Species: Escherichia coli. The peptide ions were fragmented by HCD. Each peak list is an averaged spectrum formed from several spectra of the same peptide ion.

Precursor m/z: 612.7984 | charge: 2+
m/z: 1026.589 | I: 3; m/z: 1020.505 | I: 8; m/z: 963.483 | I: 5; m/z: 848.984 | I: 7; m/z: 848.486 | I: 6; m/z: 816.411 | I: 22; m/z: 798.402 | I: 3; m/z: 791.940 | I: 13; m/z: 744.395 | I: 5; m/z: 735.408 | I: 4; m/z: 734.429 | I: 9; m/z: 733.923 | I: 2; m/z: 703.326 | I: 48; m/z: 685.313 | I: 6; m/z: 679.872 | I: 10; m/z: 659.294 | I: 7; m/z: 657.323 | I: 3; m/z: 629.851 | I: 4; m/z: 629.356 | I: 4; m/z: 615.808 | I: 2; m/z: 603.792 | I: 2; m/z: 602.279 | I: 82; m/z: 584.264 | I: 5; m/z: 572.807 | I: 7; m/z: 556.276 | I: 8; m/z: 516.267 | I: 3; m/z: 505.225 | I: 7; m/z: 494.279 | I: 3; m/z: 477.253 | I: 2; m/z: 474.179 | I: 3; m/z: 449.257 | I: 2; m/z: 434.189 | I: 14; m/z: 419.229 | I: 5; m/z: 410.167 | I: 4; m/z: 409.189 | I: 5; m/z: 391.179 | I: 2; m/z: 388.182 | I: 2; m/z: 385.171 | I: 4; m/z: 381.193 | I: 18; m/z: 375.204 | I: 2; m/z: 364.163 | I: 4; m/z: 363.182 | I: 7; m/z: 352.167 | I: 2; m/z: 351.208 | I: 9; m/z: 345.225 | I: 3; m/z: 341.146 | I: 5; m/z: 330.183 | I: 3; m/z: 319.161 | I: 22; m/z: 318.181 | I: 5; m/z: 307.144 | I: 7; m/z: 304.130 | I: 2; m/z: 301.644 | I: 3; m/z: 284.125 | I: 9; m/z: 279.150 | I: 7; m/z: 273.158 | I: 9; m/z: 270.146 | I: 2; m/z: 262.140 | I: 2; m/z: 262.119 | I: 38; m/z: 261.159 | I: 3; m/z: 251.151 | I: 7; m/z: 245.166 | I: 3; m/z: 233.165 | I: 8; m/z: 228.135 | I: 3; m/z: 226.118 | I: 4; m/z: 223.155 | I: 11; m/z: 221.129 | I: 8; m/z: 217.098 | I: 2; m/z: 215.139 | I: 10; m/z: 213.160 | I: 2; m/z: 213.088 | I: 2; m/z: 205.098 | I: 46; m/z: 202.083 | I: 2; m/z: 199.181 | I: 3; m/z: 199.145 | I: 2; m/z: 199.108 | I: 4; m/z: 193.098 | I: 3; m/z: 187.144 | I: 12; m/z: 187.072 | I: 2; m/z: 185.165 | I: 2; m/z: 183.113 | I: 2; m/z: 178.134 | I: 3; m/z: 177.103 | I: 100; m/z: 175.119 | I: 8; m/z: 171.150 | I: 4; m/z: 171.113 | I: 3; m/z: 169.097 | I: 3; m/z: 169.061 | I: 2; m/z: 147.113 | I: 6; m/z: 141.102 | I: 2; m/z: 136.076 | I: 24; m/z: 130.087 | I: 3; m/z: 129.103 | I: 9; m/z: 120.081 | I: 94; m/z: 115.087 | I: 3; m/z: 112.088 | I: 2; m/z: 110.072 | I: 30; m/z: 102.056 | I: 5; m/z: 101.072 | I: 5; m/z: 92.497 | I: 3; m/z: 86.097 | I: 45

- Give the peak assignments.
  a2	177.10
imm(F)	120.08
y6	602.28
y7	703.33
b2	205.10
imm(L/I)	86.10
b3	262.12
y8	816.41
y3	319.16
a4	381.19
y4	434.19
internal IT-CO	187.14
internal IT	215.14
internal PAD	284.13
y1-H2O	129.10
y10	1020.51
internal FI-CO	233.17
y5	505.23
y1	147.11
y7-H2O	685.31
internal GFIT	419.23
internal GFI	318.18
b4	409.19
internal PADG	341.15
internal TPAD	385.17
internal TP	199.11
internal TP-CO	171.11
y1-NH3	130.09
internal PA	169.10
y6^2	301.64
internal FI	261.16
y8-H2O	798.40
internal TPA	270.15
internal PA-CO	141.10
internal AD	187.07
y7^2	352.17
y2	262.14
b4-H2O	391.18
parent-H2O^2	603.79

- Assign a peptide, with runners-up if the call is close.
  GFGFITPADGS[Formyl]K
Match confidence: 99%

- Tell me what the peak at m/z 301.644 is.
  What appears at m/z 301.644 is y6^2, namely the last 6 residues (PADGSK), charge 2+.